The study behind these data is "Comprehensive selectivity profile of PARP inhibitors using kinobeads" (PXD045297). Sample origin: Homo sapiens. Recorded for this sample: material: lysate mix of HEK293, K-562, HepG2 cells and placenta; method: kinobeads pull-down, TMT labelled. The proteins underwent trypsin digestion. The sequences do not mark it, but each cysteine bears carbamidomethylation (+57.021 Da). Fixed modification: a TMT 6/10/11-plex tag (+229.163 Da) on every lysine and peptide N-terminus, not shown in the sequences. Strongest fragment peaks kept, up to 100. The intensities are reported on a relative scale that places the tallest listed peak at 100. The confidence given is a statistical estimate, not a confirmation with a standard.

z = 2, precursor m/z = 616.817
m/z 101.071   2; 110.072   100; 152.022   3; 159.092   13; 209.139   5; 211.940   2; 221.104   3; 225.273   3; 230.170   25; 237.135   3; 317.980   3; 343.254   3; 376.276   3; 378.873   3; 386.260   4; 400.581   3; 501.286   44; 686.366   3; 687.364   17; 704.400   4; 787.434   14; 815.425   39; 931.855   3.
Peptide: GVDWQHVY
Posterior probability: 85%
Close rivals: none found
PTMs: only the fixed ones
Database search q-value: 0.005
Protein's organism: Homo sapiens
Observed mass: 1231.619 Da
Annotation:
101.07	Imm-Q
110.07	Imm-H
159.09	Imm-W
209.14	internal-HV-CO
230.17	intact tag
237.14	internal-HV
386.26	b2+
501.29	b3+
687.36	b4+
787.43	a5+
815.43	b5+